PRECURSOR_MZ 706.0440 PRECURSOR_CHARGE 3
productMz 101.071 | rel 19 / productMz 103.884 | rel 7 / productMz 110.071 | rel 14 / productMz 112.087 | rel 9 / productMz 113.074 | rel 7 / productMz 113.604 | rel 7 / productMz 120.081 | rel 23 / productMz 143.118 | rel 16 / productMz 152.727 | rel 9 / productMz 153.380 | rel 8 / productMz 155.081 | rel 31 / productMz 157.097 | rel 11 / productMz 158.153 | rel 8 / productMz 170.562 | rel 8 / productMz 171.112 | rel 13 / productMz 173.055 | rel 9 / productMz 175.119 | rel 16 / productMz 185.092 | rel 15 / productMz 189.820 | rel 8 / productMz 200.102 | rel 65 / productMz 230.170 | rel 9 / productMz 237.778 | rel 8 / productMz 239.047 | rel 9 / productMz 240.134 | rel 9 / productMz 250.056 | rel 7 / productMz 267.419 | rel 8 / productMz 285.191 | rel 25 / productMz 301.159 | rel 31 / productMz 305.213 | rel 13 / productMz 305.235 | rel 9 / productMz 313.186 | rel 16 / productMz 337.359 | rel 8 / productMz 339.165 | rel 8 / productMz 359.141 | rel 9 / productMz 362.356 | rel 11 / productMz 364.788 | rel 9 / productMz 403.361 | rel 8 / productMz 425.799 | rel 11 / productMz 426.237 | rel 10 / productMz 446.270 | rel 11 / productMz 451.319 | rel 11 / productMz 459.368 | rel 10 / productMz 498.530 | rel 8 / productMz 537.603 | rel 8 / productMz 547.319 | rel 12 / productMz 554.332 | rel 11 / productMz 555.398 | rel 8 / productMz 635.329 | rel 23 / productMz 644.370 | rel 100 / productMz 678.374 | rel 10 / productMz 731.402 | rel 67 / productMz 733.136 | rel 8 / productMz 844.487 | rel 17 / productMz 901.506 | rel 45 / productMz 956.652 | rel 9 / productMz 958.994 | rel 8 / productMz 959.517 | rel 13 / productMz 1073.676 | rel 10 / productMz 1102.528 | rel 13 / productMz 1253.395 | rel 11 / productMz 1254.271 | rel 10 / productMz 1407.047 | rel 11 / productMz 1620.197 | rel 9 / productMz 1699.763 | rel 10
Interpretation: AGALC(+57.02)LSRDTGLGLSPTASLR
Conf.: 99%
PTMs: carbamidomethylation on C5
Formula: C88H154N28O30S
Calculated monoisotopic mass: 2115.1106 Da
Mass error: -0.2 ppm
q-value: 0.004
Organism: Bos taurus
Fragment assignments:
ion	m/z
a_2	101.071
R-NH3 immonium	112.087
y_1	175.119
b_3	200.102
a_4	285.191
b_4	313.186
y_4	446.270
y_5	547.319
y_6	644.370
y_7	731.402
y_8	844.487
y_9	901.506
b_11	1102.528

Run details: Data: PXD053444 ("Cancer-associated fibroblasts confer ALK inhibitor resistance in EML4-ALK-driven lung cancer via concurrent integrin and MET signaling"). Organism of origin: Homo sapiens. Sample details: run type: fraction series; extract: whole proteome (no phospho-enrichment); tmt channels: vehicle (DMSO) or ALK inhibitor (AL1), monoculture or coculture with fibroblasts, 4 replicates each; fraction: 11. enzyme=trypsin. Acquisition details: instrument Q Exactive, fragmentation HCD.